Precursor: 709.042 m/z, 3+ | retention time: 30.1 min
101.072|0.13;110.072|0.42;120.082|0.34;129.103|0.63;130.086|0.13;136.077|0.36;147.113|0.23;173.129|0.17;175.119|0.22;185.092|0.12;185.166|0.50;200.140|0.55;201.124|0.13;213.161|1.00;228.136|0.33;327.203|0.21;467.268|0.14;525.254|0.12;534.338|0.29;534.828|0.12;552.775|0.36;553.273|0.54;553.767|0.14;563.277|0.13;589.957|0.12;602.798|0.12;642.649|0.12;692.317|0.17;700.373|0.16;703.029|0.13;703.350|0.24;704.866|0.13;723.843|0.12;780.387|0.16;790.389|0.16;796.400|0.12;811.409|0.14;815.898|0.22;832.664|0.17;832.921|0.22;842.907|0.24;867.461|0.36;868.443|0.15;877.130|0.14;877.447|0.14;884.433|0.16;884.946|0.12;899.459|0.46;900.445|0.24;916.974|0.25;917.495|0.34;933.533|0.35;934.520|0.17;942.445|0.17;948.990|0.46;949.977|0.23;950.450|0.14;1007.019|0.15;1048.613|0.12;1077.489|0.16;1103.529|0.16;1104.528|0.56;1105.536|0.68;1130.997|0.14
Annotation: 129.10 is y1-H2O; 948.99 is y16++; 110.07 is imm(H); 933.53 is y8-H2O; 120.08 is imm(F); 703.35 is precursor-NH3+++; 147.11 is y1; 934.52 is y8-NH3; 1077.49 is b9; 467.27 is y8-H2O++; 201.12 is a2; 703.03 is precursor-H2O+++; 130.09 is y1-NH3; 1048.61 is y9
ID: LDELEHGPWPSFVTEIKK (confidence 0.60)
Observed mass: 2124.104 Da

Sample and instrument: The sample was prepared from Acididesulfobacillus acetoxydans. The sample: strain: DSM 29876; material: cells; medium: anoxic basal medium with glycerol and yeast extract; time: mid-exponential phase; treatment: sulfate as electron acceptor (20 mM sulfate). The digest was prepared with trypsin. Which instrument and fragmentation? Orbitrap Exploris 480 and HCD.